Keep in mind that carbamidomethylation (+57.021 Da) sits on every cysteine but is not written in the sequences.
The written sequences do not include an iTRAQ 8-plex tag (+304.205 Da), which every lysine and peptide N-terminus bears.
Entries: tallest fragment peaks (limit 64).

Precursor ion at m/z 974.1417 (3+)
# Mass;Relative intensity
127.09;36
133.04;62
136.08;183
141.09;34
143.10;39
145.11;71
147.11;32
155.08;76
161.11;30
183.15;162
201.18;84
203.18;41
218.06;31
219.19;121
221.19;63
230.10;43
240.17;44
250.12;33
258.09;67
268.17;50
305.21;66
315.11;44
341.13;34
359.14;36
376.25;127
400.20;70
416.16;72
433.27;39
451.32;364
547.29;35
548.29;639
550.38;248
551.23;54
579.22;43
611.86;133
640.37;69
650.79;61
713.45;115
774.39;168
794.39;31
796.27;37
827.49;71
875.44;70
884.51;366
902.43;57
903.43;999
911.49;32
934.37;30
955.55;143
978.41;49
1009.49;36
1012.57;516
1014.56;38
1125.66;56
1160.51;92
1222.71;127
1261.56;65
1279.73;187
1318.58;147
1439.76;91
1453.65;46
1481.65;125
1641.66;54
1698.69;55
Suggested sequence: AGDPEEPCTGYCGPIGAGNYVK (very high)
Modifications: only the fixed ones; Chemical formula: C112[13C]14H194N32[15N]2O41S2; Monoisotopic mass: 2919.3993 Da; Precursor error: +1.4 ppm; Explained intensity: 83%; From protein: phosphogluconate dehydrogenase (NADP(+)-dependent, decarboxylating) (PTTT1_LOCUS53780, A0A8J9T7Q1); Protein's organism: Phaeodactylum tricornutum
Identified fragments:
  127.09 int GP-28
  133.04 imm(C(cam))
  136.08 imm(Y)
  155.08 int GP
  218.06 int CG
  230.10 int PC-28
  258.09 int PC
  268.17 int GPI
  305.21 cleaved tag
  315.11 int CGP
  341.13 int PCT-18
  359.14 int PCT
  376.25 b1
  416.16 int PCTG
  433.27 b2
  451.32 y1
  548.29 b3
  550.38 y2
  579.22 int PCTGY
  611.86 y9^2+
  640.37 y10^2+
  713.45 y3
  774.39 b5
  827.49 y4
  875.44 a6
  884.51 y5
  903.43 b6
  955.55 y6
  1009.49 y16^2+
  1012.57 y7
  1125.66 y8
  1160.51 b8
  1222.71 y9
  1261.56 b9
  1279.73 y10
  1318.58 b10
  1439.76 y11
  1453.65 a11
  1481.65 b11
  1641.66 b12
  1698.69 b13

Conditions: The sample analysed here came from Phaeodactylum tricornutum. Recorded for this sample: material: cells. Enzyme: trypsin. These spectra were measured on LTQ Orbitrap Velos.